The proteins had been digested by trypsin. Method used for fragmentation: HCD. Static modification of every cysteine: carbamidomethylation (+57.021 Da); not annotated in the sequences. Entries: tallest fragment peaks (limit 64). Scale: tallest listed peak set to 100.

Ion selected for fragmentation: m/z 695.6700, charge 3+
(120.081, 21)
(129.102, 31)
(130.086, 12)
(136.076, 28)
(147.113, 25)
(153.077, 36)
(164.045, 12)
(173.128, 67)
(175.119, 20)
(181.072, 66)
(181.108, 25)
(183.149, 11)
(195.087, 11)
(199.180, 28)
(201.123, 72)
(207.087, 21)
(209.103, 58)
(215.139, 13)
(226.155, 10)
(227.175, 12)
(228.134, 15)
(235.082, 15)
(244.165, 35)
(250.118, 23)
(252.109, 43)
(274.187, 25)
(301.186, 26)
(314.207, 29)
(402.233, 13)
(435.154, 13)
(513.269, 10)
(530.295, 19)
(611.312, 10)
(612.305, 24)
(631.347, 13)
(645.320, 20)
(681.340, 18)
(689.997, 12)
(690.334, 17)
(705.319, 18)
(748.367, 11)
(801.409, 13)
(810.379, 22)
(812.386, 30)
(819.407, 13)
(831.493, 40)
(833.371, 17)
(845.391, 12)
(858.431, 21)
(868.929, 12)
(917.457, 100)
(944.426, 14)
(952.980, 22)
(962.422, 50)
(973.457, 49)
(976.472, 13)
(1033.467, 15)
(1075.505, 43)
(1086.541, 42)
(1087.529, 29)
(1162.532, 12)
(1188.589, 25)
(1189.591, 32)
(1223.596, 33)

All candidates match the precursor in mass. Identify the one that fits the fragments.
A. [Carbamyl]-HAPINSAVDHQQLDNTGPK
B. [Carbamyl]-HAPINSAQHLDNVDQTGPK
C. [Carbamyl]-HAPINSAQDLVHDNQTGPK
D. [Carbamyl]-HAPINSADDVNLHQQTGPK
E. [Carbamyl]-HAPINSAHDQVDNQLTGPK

B, i.e. [Carbamyl]-HAPINSAQHLDNVDQTGPK.

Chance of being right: 99%
Marked peaks: 917.457 is y17^2+, 181.072 is b1, 973.457 is y9, 252.109 is b2, 1086.541 is y10, 153.077 is a1, 244.165 is y2, 1223.596 is y11, 129.102 is y1-18, 812.386 is y15^2+, 301.186 is y3, 147.113 is y1, 612.305 is y11^2+, 952.980 is y18^2+, 858.431 is y8, 645.320 is y6, 530.295 is y5, 690.334 is p-17^3+ isotope, 228.134 is IN internal, 402.233 is y4, 689.997 is p-17^3+, 845.391 is b8-17, 130.086 is y1-17, 868.929 is y16^2+, 611.312 is PINSAQ internal, 513.269 is y5-17, 226.155 is y2-18